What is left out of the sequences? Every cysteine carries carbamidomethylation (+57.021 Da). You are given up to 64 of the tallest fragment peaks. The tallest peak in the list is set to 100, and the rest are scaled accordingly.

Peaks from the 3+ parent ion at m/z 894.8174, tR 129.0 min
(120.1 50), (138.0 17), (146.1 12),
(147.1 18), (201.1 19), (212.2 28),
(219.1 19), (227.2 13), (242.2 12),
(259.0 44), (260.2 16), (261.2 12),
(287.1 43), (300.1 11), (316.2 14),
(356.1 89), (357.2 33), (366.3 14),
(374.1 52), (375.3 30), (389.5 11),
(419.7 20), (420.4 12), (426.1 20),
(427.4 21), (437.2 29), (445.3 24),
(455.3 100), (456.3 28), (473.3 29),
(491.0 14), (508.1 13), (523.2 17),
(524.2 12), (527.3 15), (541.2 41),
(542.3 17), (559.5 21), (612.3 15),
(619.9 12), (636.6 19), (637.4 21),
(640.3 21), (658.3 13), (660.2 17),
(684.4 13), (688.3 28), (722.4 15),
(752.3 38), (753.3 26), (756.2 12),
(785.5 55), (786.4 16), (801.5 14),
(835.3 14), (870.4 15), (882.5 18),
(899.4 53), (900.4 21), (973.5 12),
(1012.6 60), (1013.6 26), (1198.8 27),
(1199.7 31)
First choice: (+26)-LFSVPNPGAAEDFLSVINPESLVIK
Probability correct: 85%
Alternatives: anything else 15%
Monoisotopic mass: 2681.4316 Da; Intensity explained: 41%; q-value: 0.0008; Residues the ladder does not order: L1-F2, P5-N6, P7-V16, S21-I24
Marked peaks: 120.1 = Imm-F; 147.1 = y1; 242.2 = y2-H2O; 259.0 = a2; 287.1 = b2; 356.1 = b3-H2O; 374.1 = b3; 473.3 = b4; 559.5 = y5; 684.4 = b6; 688.3 = y6; 785.5 = y7; 882.5 = y8-NH3; 899.4 = y8; 900.4 = y8 isotope; 1012.6 = y9; 1013.6 = y9 isotope; 1198.8 = y23++ or y11

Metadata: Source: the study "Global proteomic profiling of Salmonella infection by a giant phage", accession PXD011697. The sample: organism: Salmonella enterica serovar Typhimurium; material: cells; medium: M9CA medium with glucose. Proteolysis was carried out with trypsin. MS instrument: Orbitrap Fusion Lumos. The fragment scans are low resolution (about ±0.5 m/z).